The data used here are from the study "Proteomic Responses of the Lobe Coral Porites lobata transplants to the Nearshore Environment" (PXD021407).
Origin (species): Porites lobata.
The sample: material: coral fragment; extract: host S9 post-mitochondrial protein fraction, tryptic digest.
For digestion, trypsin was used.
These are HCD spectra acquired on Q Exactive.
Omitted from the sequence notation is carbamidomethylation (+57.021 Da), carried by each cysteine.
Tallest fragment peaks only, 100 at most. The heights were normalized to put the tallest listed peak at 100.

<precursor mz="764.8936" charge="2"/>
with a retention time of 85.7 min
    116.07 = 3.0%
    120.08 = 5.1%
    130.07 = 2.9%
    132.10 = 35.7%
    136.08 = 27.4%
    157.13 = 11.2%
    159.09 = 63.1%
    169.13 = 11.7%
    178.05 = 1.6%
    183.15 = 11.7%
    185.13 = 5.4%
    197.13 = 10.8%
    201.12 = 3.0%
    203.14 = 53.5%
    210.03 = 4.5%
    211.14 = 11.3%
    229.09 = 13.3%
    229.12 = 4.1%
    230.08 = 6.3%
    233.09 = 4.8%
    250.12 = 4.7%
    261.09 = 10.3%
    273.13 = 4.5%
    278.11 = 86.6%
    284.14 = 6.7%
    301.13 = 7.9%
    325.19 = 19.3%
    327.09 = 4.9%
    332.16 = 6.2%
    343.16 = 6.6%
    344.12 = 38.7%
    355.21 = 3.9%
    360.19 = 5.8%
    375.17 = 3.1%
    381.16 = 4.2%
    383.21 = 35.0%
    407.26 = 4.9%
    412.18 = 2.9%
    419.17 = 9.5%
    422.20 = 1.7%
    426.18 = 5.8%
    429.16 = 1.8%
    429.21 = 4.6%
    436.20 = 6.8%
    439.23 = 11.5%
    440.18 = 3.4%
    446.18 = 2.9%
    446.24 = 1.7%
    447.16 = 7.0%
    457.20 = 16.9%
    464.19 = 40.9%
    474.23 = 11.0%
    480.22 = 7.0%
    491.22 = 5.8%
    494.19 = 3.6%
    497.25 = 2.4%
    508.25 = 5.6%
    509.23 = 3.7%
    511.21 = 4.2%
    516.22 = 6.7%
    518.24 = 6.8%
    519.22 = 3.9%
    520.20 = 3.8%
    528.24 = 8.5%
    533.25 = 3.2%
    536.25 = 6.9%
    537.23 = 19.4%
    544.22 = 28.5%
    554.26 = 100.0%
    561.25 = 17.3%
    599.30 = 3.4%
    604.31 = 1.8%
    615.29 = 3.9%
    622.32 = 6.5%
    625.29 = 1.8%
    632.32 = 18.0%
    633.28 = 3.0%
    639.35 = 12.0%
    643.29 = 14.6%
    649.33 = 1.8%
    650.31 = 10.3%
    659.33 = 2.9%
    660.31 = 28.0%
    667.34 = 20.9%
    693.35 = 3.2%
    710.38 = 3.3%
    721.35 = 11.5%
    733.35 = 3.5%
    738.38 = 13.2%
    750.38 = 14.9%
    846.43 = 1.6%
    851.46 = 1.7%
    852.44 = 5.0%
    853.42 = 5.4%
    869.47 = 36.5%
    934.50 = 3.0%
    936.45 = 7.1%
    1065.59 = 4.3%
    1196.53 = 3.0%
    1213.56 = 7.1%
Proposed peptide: YNWPVPINNDIAL
Confidence: 0.99
Modified residues: none | Elemental formula: C72H105N17O20 | Mass error: +0.3 ppm | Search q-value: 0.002 | Observed mass: 1527.773 Da | Termini: one end was not made by the enzyme
Peaks accounted for:
554.26	int. PINND
278.11	b2
159.09	Imm-W
203.14	y2
464.19	b3
344.12	int. NND
869.47	y8
132.10	y1
383.21	int. WPV
544.22	b4-NH3
660.31	b5
136.08	Imm-Y
667.34	int. PINNDI
325.19	int. PIN
632.32	a5
561.25	b4
457.20	int. INND
643.29	b5-NH3
229.09	int. NN
169.13	int. PV-CO
183.15	int. PI-CO
439.23	int. PINN
211.14	int. PI
197.13	int. PV
261.09	b2-NH3
301.13	int. NW
1213.56	b10
447.16	b3-NH3
436.20	a3
284.14	int. WP
343.16	int. NDI
230.08	int. ND
185.13	y2-H2O
853.42	b7-NH3
852.44	b7-H2O
407.26	int. PVPI
250.12	a2
273.13	int. NW-CO
1065.59	y10
229.12	int. DI
533.25	a4
201.12	int. DI-CO
1196.53	b10-NH3
659.33	y6
446.18	b3-H2O
497.25	int. NWPV
851.46	y8-H2O